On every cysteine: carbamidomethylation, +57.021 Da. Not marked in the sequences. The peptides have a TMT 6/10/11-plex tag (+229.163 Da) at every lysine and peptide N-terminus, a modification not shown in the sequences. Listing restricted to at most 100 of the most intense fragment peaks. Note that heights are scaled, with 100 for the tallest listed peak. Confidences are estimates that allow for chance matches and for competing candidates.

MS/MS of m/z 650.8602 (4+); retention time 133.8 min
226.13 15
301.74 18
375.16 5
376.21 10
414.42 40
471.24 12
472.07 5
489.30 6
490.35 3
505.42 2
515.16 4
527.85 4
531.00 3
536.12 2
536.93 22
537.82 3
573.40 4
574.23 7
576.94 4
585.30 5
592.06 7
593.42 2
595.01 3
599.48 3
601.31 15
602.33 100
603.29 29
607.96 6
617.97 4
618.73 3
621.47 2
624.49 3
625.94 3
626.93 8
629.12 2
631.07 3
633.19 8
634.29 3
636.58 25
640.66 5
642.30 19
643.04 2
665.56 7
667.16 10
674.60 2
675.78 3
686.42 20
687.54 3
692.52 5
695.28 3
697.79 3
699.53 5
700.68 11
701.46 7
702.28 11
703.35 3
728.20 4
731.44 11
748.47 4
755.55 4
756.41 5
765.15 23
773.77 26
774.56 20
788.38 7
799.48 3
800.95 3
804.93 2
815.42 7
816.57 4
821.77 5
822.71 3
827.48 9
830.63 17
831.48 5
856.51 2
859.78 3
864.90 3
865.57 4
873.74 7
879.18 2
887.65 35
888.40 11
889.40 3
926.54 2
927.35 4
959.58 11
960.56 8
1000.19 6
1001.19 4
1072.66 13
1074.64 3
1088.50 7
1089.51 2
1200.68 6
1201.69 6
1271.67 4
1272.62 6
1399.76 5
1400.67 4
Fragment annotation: {"y3": 602.33, "y5++": 414.42, "b13++": 887.65, "y3 isotope": 603.29, "b11++": 773.77, "b9++": 636.58, "y11++ or b11-H2O++": 765.15, "b7++": 536.93, "b4": 686.42, "y3++": 301.74, "b12++": 830.63, "y8++ or b8++": 601.31, "b7": 1072.66, "y6++": 471.24, "b10++ or y10++": 700.68, "b6": 959.58, "y1": 376.21, "y5": 827.48, "b6 isotope": 960.56, "b8": 1200.68, "y3-NH3": 585.30, "b10": 1399.76, "b3": 573.40, "b9": 1271.67, "b4 isotope": 687.54, "y2": 505.42}
Matches:
1) ETLISWLQAQM(ox)LNPQPEK (very high)
Precursor mass error: +1.2 ppm | Protein: Exportin-T (XPOT, O43592) | Location: 81-98 | Order not shown by the fragments: E1-L3, S5-W6, P14-Q15

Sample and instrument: Sample: Homo sapiens. Conditions of this sample: fraction: 5. The protease here was trypsin. The spectra come from Orbitrap Fusion Lumos, and fragmentation was by CID. Fragment m/z values are accurate only to about 0.5.